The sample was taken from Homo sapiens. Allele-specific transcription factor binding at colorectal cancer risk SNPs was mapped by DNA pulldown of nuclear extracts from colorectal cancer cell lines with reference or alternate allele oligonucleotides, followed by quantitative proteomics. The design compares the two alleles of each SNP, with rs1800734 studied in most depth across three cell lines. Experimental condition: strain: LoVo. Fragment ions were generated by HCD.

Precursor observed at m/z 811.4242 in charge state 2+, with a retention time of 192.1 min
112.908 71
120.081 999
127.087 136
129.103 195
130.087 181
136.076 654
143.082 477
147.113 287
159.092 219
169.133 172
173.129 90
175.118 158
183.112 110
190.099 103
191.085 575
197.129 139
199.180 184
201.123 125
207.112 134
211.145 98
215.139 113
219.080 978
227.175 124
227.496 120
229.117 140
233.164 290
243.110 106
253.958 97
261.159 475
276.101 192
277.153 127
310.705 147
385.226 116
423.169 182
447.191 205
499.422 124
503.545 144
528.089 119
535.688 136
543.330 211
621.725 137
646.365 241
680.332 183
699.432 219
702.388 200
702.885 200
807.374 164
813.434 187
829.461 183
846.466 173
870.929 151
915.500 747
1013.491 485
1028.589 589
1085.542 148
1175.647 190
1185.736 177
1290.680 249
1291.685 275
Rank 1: SMLDFLSERPWIK
How sure: firm, 99%
PTMs: none
Molecular formula: C75H116N18O20S
Calculated monoisotopic mass: 1620.8334 Da
Mass error: +0.3 ppm
Protein's organism: Homo sapiens
Precursor neutral mass: 1620.834 Da
Residues whose order the peaks leave open: S1-M2, S7-E8, P10-I12
Explained peaks: imm. F = 120.081 | b2 = 219.080 | y7 = 915.500 | y8 = 1028.589 | a2 = 191.085 | internal FL = 261.159 | internal FL-CO = 233.164 | y1 = 147.113 | y10 isotope = 1291.685 | y10 = 1290.680 | imm. W = 159.092 | y5 = 699.432 | y4 = 543.330 | b4 = 447.191 | y11^2+ = 702.388 | y11^2+ isotope = 702.885 | y1-H2O = 129.103 | y9 = 1175.647 | y1-NH3 = 130.087 | internal LD = 229.117 | internal LS = 201.123 | internal LS-H2O = 183.112 | internal LS-CO = 173.129